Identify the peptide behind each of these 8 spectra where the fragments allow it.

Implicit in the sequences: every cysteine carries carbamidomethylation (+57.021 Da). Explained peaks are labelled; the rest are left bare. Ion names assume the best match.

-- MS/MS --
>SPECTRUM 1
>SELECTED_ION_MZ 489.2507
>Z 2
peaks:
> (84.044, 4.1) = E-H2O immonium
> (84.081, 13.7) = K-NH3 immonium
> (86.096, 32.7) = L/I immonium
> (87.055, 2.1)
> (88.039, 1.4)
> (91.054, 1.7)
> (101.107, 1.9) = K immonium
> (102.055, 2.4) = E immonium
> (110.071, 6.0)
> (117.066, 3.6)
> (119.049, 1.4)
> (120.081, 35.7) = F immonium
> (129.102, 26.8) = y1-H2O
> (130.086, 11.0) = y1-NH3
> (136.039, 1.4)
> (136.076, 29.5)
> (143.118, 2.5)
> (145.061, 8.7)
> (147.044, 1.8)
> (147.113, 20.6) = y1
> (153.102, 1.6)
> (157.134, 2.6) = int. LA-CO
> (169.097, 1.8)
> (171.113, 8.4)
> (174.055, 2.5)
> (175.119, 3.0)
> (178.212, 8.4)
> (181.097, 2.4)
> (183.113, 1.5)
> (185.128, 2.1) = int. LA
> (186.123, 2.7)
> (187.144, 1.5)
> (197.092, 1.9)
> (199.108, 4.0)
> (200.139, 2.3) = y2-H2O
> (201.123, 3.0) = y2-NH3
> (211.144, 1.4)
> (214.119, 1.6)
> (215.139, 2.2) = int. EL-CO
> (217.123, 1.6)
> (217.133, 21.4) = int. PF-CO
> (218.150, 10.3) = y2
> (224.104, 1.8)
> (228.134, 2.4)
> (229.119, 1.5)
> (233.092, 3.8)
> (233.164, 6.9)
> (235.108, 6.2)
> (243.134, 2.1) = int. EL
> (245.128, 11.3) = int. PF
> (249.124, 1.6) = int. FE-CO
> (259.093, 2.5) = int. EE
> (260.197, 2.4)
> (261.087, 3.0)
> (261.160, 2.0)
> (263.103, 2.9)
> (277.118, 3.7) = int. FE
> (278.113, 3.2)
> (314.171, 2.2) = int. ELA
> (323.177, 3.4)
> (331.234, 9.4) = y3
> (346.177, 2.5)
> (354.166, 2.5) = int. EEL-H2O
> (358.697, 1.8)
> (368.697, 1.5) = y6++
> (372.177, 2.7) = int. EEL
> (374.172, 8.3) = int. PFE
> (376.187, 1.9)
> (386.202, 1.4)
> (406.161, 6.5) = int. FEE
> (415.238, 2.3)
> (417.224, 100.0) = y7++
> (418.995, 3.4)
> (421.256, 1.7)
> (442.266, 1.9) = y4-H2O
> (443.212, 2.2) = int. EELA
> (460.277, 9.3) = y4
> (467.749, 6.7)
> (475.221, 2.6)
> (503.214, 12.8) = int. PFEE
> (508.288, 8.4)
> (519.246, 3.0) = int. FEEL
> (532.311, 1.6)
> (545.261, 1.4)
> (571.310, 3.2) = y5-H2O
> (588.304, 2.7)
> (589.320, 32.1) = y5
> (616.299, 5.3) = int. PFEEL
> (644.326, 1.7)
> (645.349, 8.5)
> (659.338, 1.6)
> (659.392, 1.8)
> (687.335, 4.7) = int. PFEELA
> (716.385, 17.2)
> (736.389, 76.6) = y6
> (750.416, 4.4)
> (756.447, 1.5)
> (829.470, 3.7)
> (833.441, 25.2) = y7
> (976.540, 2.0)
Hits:
  [Acetyl]-TPFEELAK via the M+1 peak: 0.90
Modifications: acetylation on the N-terminus

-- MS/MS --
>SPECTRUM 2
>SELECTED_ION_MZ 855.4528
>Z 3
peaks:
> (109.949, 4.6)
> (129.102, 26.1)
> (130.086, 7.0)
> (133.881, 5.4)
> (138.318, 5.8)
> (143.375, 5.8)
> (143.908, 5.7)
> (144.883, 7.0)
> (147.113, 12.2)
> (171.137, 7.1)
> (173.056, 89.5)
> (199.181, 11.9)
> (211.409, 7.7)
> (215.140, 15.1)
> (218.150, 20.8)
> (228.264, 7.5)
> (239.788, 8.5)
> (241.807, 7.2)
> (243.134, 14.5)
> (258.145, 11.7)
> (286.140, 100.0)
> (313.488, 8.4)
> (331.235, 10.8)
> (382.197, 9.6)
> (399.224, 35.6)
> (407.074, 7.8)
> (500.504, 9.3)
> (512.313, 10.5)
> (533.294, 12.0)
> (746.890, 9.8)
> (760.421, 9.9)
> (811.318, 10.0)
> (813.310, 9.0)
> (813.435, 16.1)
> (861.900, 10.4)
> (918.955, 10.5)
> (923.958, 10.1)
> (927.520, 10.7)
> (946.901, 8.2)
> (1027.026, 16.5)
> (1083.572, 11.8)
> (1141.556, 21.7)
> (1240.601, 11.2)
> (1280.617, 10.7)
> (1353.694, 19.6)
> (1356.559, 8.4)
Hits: no peptide assigned

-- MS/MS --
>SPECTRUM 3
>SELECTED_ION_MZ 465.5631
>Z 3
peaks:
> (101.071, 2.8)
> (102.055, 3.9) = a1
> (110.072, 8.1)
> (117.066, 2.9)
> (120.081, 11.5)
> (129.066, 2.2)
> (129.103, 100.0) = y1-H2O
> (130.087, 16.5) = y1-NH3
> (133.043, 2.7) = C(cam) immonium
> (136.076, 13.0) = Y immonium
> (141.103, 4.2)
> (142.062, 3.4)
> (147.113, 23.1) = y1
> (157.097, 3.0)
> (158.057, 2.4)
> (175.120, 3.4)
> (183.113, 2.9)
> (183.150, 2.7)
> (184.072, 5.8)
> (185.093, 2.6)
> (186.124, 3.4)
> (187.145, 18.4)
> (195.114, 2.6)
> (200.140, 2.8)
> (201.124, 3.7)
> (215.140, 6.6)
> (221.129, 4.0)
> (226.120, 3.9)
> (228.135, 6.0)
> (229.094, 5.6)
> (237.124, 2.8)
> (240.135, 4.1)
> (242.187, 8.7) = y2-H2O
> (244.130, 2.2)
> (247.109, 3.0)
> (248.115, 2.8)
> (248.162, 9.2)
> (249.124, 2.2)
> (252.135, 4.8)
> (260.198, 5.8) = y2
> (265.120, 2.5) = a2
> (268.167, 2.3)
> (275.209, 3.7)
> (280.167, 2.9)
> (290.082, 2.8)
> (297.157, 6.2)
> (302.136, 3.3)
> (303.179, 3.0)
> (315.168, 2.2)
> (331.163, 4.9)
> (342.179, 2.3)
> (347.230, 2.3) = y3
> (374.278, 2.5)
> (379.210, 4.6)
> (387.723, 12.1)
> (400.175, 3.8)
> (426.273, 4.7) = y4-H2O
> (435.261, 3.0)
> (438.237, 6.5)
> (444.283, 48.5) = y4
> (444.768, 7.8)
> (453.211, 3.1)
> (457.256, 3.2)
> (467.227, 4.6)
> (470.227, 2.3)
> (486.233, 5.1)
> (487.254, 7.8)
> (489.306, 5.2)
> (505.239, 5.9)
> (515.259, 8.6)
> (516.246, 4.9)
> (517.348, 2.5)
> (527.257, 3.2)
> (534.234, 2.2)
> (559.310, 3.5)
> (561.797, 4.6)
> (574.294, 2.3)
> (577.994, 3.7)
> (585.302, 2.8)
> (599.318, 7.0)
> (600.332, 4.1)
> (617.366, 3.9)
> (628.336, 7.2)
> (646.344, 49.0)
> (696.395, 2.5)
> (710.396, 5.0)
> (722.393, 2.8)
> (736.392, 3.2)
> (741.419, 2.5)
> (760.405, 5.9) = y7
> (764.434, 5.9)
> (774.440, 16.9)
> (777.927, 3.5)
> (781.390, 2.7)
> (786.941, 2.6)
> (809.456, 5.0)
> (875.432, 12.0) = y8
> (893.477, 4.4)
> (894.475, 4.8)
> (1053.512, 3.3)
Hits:
  EYNLN[Deamidated]VGCPSLK: 0.60
  EYNLNVGCPSLK via the M+1 peak: 0.25
  EYN[Deamidated]LNVGCPSLK: 0.05

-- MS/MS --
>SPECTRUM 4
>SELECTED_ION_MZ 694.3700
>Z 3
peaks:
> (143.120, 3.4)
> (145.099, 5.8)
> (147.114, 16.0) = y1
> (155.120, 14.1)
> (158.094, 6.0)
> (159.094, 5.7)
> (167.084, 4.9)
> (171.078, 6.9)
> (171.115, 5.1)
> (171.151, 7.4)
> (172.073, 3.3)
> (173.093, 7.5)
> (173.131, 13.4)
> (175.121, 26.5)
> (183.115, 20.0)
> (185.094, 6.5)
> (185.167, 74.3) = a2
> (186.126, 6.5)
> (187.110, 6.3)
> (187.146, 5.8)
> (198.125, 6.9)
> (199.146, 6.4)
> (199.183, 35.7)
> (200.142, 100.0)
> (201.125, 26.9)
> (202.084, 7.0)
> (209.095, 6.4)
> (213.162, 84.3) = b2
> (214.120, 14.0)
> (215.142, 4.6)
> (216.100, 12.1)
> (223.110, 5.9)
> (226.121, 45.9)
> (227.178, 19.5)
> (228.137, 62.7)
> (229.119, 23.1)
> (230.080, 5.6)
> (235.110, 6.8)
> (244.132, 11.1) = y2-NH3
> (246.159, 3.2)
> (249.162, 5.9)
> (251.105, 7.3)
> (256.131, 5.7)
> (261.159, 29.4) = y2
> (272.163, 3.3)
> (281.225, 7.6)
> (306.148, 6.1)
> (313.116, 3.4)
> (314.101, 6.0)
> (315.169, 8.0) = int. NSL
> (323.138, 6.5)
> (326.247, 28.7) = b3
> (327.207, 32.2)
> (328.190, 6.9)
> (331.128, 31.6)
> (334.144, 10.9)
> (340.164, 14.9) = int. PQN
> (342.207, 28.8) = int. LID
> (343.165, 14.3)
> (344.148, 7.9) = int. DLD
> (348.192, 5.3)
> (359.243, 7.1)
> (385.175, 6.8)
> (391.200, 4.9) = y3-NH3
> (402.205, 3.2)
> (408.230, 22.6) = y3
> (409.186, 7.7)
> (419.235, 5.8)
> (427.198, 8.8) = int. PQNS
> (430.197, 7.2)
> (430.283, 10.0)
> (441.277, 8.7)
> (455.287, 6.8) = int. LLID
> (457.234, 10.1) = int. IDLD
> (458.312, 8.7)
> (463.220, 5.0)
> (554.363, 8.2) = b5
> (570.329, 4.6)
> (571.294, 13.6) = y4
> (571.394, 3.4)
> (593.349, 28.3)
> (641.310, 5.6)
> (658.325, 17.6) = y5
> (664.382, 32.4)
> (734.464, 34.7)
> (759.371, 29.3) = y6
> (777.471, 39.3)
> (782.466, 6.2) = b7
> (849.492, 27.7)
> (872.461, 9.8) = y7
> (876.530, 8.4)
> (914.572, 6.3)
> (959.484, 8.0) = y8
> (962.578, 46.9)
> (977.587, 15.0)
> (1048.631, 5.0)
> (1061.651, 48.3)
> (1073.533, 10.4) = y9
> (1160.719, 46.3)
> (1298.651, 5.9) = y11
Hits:
  VLLIDLDPQNSLTSYFNK via the M+1 peak: 0.80
  VLLIDLDPQ[Deamidated]NSLTSYFNK: 0.05

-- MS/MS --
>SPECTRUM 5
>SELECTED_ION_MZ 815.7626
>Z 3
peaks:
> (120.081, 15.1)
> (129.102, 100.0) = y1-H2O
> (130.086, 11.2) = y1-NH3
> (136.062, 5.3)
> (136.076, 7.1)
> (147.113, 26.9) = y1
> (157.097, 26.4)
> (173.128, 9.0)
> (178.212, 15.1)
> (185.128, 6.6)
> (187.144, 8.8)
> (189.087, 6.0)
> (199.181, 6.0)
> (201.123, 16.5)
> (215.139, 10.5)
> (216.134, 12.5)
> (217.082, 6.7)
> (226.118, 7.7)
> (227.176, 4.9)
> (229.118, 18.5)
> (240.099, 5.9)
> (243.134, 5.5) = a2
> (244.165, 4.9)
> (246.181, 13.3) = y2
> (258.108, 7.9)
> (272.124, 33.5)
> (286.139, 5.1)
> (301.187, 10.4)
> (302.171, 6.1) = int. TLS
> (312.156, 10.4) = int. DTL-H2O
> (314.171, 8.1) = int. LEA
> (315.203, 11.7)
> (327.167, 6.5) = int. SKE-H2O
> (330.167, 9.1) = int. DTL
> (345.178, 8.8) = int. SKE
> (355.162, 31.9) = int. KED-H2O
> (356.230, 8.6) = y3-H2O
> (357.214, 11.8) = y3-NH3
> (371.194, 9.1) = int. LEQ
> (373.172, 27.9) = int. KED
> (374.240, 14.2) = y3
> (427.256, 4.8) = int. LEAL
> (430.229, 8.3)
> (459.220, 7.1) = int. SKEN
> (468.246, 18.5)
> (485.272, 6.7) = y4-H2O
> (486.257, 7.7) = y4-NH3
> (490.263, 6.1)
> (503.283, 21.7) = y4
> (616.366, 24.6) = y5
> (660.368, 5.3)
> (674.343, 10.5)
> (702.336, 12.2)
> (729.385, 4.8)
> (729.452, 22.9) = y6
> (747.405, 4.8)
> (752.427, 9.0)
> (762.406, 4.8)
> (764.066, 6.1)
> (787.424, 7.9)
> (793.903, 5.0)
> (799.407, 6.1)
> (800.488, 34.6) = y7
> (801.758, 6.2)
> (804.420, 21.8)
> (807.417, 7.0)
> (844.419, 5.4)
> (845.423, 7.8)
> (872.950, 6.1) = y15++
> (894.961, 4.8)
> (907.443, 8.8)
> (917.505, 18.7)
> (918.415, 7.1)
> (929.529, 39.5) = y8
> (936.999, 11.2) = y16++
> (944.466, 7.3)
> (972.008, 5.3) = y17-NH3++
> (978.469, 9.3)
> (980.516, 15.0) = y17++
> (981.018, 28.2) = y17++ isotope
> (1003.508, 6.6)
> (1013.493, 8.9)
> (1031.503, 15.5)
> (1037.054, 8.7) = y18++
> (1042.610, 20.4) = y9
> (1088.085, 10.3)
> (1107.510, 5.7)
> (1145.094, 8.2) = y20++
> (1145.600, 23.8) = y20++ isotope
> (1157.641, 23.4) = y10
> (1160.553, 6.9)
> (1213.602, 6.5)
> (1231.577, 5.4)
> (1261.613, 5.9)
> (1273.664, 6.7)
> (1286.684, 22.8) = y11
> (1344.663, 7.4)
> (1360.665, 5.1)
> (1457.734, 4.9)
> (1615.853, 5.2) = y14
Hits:
  [Acetyl]-LDTLSKENSKEDLEALLEQVK via the M+1 peak: 0.70
  [Acetyl]-LDTLSKEN[Deamidated]SKEDLEALLEQVK: 0.25
The 1 Da shift has two readings: isotope or deamidation.

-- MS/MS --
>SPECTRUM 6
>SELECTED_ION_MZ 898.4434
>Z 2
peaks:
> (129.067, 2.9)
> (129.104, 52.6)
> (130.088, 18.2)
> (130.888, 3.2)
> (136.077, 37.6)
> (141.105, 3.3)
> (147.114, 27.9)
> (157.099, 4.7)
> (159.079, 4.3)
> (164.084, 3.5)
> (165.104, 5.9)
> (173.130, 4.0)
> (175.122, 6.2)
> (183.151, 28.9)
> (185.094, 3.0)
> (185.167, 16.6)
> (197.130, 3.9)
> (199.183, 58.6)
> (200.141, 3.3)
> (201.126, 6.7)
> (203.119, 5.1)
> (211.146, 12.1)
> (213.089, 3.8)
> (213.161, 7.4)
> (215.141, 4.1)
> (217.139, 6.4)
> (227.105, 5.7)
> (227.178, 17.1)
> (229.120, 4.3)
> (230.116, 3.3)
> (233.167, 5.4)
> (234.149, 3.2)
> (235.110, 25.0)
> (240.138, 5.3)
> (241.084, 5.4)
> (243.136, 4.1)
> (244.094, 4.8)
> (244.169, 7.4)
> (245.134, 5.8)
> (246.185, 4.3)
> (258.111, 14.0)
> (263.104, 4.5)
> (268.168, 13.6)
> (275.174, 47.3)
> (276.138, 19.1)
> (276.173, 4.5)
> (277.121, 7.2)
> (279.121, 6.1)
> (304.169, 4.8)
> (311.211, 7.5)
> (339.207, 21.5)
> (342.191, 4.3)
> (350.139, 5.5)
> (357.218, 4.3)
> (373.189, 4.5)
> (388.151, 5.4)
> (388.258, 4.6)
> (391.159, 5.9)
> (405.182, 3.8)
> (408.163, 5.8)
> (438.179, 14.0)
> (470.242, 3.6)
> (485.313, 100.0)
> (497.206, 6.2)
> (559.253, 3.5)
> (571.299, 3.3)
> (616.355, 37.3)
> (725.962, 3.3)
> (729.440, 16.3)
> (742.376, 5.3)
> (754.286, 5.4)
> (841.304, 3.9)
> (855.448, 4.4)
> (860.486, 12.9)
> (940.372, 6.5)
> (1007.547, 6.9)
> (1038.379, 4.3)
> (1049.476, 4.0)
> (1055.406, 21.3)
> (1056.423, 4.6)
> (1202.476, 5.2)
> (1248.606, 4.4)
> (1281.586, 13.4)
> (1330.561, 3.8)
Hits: no reliable match

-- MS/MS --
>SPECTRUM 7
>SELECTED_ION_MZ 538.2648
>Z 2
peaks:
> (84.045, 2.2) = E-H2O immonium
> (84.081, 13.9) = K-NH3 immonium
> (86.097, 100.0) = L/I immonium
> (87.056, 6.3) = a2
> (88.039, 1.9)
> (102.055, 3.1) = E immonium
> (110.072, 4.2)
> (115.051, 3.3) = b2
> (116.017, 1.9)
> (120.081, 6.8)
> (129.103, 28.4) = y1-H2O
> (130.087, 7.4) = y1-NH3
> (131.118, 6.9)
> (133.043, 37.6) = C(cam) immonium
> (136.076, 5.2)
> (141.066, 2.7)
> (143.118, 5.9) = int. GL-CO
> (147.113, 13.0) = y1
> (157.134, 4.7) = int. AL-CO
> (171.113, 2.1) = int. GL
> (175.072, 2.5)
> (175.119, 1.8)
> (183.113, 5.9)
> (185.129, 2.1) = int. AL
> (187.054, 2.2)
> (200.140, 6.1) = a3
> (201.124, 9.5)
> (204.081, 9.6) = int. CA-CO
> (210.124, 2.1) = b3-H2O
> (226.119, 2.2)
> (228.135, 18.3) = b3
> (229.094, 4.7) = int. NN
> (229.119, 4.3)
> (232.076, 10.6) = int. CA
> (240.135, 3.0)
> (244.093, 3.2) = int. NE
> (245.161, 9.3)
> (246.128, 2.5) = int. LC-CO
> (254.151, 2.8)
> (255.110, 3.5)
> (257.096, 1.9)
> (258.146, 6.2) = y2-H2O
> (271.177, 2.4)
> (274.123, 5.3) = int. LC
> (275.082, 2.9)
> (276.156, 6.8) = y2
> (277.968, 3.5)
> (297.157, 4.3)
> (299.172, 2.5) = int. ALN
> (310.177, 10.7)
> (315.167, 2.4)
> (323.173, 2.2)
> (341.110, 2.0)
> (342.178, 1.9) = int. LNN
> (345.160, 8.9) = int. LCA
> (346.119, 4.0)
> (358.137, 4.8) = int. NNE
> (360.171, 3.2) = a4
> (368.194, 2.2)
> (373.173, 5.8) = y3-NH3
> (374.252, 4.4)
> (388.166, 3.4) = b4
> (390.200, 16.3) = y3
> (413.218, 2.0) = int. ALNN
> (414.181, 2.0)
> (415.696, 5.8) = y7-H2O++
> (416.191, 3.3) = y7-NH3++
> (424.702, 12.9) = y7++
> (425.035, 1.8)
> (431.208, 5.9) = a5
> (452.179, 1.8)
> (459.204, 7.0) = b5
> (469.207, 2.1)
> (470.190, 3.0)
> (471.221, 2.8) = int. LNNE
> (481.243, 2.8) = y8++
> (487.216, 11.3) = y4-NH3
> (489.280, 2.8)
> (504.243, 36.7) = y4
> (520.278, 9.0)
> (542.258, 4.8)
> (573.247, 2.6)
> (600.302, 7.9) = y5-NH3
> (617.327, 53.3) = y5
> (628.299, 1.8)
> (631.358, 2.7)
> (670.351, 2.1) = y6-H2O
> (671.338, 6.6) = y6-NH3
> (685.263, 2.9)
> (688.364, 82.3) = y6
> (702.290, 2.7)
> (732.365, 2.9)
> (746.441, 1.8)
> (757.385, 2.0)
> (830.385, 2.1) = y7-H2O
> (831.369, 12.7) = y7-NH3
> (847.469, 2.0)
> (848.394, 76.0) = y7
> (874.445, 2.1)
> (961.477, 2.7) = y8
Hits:
  GGLCALNNEK: 0.99
Modifications: only the fixed ones

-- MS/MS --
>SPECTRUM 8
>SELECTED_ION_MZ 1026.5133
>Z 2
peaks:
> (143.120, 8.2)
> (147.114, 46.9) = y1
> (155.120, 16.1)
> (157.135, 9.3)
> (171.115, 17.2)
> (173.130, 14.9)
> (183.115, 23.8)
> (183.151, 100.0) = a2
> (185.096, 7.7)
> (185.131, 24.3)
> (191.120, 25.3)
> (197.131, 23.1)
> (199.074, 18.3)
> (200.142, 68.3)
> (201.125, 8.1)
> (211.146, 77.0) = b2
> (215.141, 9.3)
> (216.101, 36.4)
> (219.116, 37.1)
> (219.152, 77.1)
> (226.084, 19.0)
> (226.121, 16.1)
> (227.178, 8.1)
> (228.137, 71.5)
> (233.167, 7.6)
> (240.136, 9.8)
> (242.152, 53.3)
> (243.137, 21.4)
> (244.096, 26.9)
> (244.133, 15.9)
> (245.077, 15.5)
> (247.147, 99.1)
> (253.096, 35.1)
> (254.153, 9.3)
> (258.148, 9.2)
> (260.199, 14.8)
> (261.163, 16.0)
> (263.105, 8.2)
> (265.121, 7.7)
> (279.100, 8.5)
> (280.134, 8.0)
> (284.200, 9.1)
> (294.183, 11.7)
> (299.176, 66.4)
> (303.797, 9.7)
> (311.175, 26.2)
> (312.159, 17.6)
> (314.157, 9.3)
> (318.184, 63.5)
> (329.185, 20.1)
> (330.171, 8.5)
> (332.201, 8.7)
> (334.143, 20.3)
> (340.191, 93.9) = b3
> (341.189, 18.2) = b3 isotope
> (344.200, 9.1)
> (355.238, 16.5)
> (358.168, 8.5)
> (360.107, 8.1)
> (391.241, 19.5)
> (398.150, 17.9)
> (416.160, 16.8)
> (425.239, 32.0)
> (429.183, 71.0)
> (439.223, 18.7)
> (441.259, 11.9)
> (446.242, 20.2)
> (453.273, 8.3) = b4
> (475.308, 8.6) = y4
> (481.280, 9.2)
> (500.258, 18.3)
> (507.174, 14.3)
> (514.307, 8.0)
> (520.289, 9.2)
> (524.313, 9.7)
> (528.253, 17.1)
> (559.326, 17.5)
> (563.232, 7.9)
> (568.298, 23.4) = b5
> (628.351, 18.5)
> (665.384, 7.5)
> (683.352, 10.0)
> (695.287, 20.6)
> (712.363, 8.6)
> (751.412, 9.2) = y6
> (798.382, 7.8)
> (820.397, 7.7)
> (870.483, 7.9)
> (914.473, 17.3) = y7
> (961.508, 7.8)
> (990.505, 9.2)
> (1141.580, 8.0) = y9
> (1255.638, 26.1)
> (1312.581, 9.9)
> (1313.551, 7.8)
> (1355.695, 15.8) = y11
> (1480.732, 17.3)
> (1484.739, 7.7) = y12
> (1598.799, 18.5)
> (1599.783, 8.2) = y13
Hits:
  PLEIDEVN[Deamidated]NLYFEATRK: 0.70
  PLEIDEVNNLYFEATRK via the M+1 peak: 0.15
  PLEIDEVNN[Deamidated]LYFEATRK: 0.10

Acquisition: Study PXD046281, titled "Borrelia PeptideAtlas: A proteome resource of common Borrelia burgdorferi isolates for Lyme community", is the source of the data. Organism: Borreliella burgdorferi.